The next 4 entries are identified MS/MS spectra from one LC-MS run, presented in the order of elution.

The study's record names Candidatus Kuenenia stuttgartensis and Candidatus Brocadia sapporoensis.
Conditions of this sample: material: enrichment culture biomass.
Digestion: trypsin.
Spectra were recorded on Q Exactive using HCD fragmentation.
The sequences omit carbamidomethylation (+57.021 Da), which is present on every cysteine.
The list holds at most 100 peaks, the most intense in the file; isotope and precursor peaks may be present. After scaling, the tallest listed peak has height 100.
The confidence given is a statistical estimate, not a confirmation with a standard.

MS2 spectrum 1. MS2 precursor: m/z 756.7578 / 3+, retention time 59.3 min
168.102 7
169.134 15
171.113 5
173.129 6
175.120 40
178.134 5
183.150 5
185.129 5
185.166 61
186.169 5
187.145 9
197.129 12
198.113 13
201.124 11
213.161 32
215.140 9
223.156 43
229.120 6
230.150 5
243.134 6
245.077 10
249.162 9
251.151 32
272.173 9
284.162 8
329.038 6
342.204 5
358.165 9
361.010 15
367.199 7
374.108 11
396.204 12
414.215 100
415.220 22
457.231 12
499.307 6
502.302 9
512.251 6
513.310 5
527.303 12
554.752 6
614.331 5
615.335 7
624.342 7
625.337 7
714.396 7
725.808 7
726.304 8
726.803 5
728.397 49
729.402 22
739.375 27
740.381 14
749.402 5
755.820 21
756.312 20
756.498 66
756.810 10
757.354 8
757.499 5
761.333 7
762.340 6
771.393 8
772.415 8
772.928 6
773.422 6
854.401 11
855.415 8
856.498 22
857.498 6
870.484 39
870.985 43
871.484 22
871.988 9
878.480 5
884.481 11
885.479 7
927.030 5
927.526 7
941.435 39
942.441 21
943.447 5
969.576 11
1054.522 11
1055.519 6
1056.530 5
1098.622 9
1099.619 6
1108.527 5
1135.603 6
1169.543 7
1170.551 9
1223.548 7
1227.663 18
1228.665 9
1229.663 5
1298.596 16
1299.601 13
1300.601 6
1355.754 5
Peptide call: YLHIPVSTKEEIKPELVDR as its M+2 isotope, 0.99
Fragment annotation: b3 = 414.215 | y6 = 728.397 | y15^2+ isotope = 870.985 | y1 = 175.120 | y15^2+ = 870.484 | y7 = 856.498 | b3 isotope = 415.220 | y15^2+ 2nd isotope = 871.484 | y6 isotope = 729.402 | y10 = 1227.663 | b3-18 = 396.204 | b4 = 527.303 | int ELVD = 457.231 | y8 = 969.576 | y9 = 1098.622 | y10 isotope = 1228.665 | y15^2+ 3rd isotope = 871.988 | y4 = 502.302 | a2 = 249.162 | int PVS = 284.162 | y13^2+ = 772.415 | y16^2+ isotope = 927.526 | b5 = 624.342 | y9 isotope = 1099.619 | a4 = 499.307 | y7 isotope = 857.498 | y16^2+ = 927.030 | y10 2nd isotope = 1229.663 | y10^2+ = 614.331 | int ELV = 342.204 | y11 = 1355.754

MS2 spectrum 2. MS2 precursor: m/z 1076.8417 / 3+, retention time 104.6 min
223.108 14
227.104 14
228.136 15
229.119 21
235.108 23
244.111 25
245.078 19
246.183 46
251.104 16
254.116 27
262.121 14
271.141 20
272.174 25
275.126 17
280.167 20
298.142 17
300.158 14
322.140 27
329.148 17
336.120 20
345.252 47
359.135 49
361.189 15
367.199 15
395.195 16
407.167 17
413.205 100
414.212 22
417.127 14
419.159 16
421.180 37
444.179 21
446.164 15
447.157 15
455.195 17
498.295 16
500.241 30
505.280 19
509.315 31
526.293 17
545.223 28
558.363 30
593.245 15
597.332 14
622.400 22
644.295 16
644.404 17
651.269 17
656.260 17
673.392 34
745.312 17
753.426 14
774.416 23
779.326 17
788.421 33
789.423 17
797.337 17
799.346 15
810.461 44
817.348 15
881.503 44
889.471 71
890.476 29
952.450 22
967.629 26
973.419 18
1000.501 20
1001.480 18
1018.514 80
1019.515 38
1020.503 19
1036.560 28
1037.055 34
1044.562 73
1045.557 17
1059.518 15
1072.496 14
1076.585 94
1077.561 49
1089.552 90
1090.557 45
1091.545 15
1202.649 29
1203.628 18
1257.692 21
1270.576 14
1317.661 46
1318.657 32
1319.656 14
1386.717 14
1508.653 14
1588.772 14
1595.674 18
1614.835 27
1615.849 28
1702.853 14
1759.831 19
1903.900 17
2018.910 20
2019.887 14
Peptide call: GWDFSGFGQEAGTWSPSIDLAETDDNVVVK as its M+1 isotope, 0.90
Fragment annotation: int PSID = 413.205 | y10 = 1089.552 | y9 = 1018.514 | y8 = 889.471 | b3 = 359.135 | y3 = 345.252 | y12 = 1317.661 | y2 = 246.183 | y10 isotope = 1090.557 | y9 isotope = 1019.515 | y6 = 673.392 | y7 = 788.421 | y12 isotope = 1318.657 | y5 = 558.363 | y8 isotope = 890.476 | y11 = 1202.649 | y15 isotope = 1615.849 | y15 = 1614.835 | b2 = 244.111 | int PSID isotope = 414.212 | int DDNV = 444.179 | y9-18 = 1000.501 | y9-17 = 1001.480 | b15-18 = 1595.674 | int PSIDL = 526.293 | b7-18 = 779.326 | y7 isotope = 789.423 | b7 = 797.337 | int QEA = 329.148 | b5 = 593.245 | b14-18 = 1508.653 | int DLA = 300.158 | y12 2nd isotope = 1319.656 | int GFG = 262.121 | int PSIDLA = 597.332

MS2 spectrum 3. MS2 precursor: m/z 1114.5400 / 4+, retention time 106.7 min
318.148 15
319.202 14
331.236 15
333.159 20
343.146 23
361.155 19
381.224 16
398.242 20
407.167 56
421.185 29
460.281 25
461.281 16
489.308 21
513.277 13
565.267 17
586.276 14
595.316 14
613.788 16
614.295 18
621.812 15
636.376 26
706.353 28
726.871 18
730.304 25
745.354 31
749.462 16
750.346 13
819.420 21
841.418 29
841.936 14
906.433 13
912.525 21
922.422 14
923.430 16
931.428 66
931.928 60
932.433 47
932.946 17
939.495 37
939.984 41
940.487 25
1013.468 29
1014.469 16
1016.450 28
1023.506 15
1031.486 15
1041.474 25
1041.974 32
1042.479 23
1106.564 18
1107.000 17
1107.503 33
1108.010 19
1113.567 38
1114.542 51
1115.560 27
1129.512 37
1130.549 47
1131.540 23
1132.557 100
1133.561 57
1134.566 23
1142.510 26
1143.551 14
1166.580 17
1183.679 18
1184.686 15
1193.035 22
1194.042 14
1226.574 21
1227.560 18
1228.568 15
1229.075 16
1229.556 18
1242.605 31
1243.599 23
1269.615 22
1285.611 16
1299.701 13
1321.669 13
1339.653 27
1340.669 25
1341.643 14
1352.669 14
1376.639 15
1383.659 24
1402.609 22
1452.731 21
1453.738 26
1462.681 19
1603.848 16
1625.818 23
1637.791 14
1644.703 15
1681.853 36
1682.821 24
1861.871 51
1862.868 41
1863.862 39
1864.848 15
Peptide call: AIPLPEGTKSDWDIICSIATAMGYPMSYNHPSEIMDEIAK as its M+3 isotope, 0.90
Fragment annotation: y10 = 1132.557 | y16^2+ = 931.428 | y16^2+ isotope = 931.928 | y10 isotope = 1133.561 | y16 = 1861.871 | y16^2+ 2nd isotope = 932.433 | y16 isotope = 1862.868 | y16 2nd isotope = 1863.862 | y19^2+ isotope = 1107.503 | y18^2+ isotope = 1041.974 | y6 = 706.353 | y20^2+ = 1142.510 | int PMSYNH = 730.304 | y18^2+ = 1041.474 | y4 = 460.281 | y12 = 1383.659 | y10 2nd isotope = 1134.566 | int ICS-18 = 343.146 | y18^2+ 2nd isotope = 1042.479 | y11 = 1269.615 | y21^2+ = 1193.035 | y7 = 819.420 | int ICS = 361.155 | y19^2+ 2nd isotope = 1108.010 | y19^2+ = 1107.000 | y4 isotope = 461.281 | int GYP = 318.148 | y3 = 331.236 | y16-18^2+ = 922.422

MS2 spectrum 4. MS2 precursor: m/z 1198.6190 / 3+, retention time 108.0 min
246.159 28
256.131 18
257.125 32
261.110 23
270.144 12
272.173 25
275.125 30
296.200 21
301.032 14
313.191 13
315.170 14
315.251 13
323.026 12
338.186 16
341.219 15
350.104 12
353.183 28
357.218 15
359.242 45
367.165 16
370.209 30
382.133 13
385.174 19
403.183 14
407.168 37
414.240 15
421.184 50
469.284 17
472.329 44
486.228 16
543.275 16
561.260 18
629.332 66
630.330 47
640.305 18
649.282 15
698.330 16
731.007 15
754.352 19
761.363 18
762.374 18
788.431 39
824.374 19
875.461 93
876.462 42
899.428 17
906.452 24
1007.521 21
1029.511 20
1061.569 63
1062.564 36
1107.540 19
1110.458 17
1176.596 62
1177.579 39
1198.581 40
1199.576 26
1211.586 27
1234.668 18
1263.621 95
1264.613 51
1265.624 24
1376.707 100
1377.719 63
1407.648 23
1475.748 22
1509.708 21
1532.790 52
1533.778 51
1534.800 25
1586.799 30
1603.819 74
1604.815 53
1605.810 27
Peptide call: ATTETYGSNNAGNLLLQQIAGVLSDSVSNSDIIAR as its M+1 isotope, 0.85
Fragment annotation: y13 = 1376.707 | y12 = 1263.621 | y8 = 875.461 | y16 = 1603.819 | y13 isotope = 1377.719 | y10 = 1061.569 | y11 = 1176.596 | y16 isotope = 1604.815 | y15 = 1532.790 | y3 = 359.242 | y4 = 472.329 | y8 isotope = 876.462 | y7 = 788.431 | y10 isotope = 1062.564 | int QQ = 257.125 | y16-17 = 1586.799 | int LQQ = 370.209 | y2 = 246.159 | y16 2nd isotope = 1605.810 | y14 = 1475.748 | b4-18 = 385.174 | b3-18 = 256.131 | b11 = 1110.458 | b5-18 = 486.228 | b6-18 = 649.282 | int NLL = 341.219 | b4 = 403.183 | int QIA = 313.191